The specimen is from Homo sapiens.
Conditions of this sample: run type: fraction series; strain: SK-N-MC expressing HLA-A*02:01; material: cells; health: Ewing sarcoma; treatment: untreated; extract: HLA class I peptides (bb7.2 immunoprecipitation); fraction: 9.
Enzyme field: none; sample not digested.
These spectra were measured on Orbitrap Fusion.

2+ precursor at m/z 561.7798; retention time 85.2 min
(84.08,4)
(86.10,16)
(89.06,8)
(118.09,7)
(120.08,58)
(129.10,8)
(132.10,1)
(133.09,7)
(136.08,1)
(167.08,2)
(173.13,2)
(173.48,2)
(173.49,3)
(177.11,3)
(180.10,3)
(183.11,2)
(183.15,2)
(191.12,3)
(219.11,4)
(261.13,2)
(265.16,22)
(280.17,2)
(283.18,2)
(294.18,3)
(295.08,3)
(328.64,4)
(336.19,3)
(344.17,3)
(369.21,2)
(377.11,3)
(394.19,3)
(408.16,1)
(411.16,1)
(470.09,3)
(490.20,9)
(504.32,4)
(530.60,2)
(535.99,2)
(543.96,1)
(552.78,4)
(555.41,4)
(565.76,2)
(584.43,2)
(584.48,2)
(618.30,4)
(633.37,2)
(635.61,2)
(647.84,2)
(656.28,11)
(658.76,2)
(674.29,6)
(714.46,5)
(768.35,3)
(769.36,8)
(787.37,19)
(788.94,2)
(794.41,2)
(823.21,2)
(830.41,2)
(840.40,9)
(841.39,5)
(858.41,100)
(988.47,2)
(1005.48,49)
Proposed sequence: LM(ox)DNPSLAFV
How sure: confident
Mods: oxidation on M2
Calculated monoisotopic mass: 1121.5427 Da
Precursor error: +2.1 ppm
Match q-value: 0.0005
Protein match: DNA repair protein XRCC1 (XRCC1, P18887)
Residues: 598-607
Protein's organism: Homo sapiens
Observed mass: 1121.545 Da
Order not fixed by the main ion series: L1-M2, D3-N4, P5-S6
Marked peaks: 858.41: b8, 120.08: immonium F, 1005.48: b9, 265.16: y2, 787.37: b7, 86.10: immonium L/I, 656.28: b6-H2O, 490.20: b4, 840.40: b8-H2O, 769.36: b7-H2O, 118.09: y1, 674.29: b6, 841.39: b8-NH3, 219.11: int AF, 552.78: parent-H2O²⁺, 191.12: int AF-CO, 377.11: int M(ox)DN, 336.19: y3, 633.37: y6, 369.21: int PSLA, 794.41: b8-CH4SO, 830.41: a8, 261.13: b2